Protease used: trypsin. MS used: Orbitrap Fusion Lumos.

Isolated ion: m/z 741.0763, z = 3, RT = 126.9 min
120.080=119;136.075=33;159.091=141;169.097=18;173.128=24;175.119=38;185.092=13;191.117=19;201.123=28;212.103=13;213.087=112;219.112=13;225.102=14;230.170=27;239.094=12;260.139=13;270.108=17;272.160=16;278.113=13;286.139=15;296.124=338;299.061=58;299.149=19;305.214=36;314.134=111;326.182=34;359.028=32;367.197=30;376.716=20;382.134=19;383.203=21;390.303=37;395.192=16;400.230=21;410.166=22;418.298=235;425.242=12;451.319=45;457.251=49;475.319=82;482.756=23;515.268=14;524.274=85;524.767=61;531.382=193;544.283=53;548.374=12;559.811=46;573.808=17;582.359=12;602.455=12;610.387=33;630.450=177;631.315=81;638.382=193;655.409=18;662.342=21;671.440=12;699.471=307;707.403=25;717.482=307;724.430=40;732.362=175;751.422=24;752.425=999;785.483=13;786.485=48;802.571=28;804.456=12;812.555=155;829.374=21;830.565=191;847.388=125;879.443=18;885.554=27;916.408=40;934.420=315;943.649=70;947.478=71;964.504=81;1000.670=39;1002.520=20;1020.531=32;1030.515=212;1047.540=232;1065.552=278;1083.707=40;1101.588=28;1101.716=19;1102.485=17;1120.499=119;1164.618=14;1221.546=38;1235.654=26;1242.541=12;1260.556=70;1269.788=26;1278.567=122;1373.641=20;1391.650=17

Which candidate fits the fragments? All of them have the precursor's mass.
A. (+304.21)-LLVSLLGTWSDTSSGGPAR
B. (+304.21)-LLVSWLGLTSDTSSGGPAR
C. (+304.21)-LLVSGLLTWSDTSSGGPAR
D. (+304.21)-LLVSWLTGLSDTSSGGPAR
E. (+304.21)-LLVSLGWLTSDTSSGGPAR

A, (+304.21)-LLVSLLGTWSDTSSGGPAR.

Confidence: confident, 99%
Fragment ions:
934.420 y(10)
699.471 b(4)-H2O
717.482 b(4)
418.298 b(1)
531.382 b(2)
830.565 b(5)
630.450 b(3)
732.362 y(8)
812.555 b(5)-H2O
159.091 imm(W)
847.388 y(9)
1278.567 y(13)
1120.499 y(11)
631.315 y(7)
1260.556 y(13)-H2O
943.649 b(6)
544.283 y(6)
457.251 y(5)
1083.707 b(8)-H2O
916.408 y(10)-H2O
1000.670 b(7)
175.119 y(1)
1221.546 y(12)
390.303 a(1)
305.214 whole tag
326.182 y(3)-NH3
201.123 internal-SL
802.571 a(5)
1269.788 b(9)-H2O
173.128 internal-SL-CO
400.230 y(4)
383.203 y(4)-NH3
829.374 y(9)-H2O
1373.641 y(14)-H2O
1101.716 b(8)
169.097 internal-PA
1391.650 y(14)
1102.485 y(11)-H2O
272.160 internal-LGT
212.103 internal-GGP
602.455 a(3)